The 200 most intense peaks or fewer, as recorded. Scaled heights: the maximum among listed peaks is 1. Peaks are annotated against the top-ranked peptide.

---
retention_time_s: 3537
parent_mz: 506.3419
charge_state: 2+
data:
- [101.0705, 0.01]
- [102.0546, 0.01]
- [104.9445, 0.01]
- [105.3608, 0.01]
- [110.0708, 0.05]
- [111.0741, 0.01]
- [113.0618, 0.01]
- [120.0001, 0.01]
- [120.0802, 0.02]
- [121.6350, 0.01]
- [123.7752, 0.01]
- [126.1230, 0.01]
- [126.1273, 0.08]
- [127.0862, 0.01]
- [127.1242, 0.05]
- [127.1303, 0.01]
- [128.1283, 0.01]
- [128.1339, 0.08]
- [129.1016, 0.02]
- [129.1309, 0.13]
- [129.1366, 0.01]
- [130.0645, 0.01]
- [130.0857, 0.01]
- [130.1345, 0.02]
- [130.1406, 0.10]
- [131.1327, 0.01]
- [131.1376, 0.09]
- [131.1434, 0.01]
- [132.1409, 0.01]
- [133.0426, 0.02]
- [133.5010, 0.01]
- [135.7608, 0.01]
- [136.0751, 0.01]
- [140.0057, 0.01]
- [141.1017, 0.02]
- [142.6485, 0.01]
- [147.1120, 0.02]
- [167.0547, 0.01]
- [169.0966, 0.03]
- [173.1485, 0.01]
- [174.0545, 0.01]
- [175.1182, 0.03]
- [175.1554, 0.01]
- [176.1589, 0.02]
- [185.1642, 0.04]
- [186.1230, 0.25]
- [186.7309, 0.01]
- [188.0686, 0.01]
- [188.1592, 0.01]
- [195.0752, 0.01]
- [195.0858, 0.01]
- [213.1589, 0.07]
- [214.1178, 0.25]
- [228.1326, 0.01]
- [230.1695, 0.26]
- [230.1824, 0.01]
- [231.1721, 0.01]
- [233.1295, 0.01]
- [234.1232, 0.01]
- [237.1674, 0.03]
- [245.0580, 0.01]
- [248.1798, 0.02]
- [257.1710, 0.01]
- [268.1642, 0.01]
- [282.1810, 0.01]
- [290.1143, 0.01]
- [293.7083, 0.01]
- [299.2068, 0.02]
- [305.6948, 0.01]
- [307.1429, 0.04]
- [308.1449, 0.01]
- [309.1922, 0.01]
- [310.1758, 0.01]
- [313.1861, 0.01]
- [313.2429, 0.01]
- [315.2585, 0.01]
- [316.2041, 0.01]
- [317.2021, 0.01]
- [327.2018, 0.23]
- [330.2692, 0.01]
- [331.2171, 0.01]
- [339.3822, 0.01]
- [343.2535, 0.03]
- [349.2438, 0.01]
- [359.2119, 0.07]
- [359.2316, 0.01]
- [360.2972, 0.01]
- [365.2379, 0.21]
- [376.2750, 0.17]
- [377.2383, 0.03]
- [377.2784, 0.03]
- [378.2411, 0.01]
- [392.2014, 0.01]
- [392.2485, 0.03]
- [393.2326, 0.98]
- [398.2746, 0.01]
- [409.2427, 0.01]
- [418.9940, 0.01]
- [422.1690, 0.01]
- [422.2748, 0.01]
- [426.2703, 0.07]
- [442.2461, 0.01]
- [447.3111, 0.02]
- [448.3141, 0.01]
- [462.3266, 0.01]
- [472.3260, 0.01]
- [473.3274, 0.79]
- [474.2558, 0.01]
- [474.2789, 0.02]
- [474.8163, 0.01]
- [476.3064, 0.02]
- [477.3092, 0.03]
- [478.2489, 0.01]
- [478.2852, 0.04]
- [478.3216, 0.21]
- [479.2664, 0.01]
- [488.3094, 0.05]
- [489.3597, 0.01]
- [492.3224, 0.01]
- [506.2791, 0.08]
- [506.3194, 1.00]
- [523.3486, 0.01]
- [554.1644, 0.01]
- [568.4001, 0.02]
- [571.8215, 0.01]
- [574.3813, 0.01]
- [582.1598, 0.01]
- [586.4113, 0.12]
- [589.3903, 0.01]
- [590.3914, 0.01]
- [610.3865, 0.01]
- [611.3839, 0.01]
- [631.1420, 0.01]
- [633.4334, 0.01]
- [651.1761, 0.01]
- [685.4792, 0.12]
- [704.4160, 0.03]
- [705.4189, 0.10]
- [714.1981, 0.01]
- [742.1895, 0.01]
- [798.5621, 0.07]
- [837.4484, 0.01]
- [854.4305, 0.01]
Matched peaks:
* 376.2750 = y1 +K[+229.1629]
* 473.3274 = y2 +P
* 586.4113 = y3 +I
* 685.4792 = y4 +V
* 798.5621 = y5 +I
* 214.1178 = b2 +NV
* 327.2018 = b3 +I
* 426.2703 = b4 +V
* 568.4001 = y3-H2O
* 309.1922 = b3-H2O
* 310.1758 = b3-NH3
* 409.2427 = b4-NH3
* 186.1230 = a2
* 299.2068 = a3
* 398.2746 = a4
* 185.1642 = internal-VI-CO
* 213.1589 = internal-VI
* 230.1695 = intact tag
* 126.1230 = reporter
* 126.1273 = reporter
* 127.1242 = reporter
* 127.1303 = reporter
* 128.1283 = reporter
* 128.1339 = reporter
* 129.1309 = reporter
* 129.1366 = reporter
* 130.1345 = reporter
* 130.1406 = reporter
* 131.1327 = reporter
* 131.1376 = reporter
* 131.1434 = reporter
* 132.1409 = reporter M+1
* 231.1721 = intact tag M+1
* 377.2784 = y1 M+1
Sequence: NVIVIPK[+229.1629]
Assignment confidence: 98%
Modifications: a TMT 6/10/11-plex tag on K7
Elemental formula: C45[13C]4H87N10[15N]O11
Monoisotopic mass: 1010.6691 Da
Share of listed intensity explained: 45%
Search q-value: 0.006
Precursor neutral mass: 1010.669 Da
Order taken from the database: N1-V2

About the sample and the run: organism=Felis catus. Sample conditions: material: kidney cortex. For digestion, trypsin was used. Spectra were acquired on Orbitrap Fusion Lumos.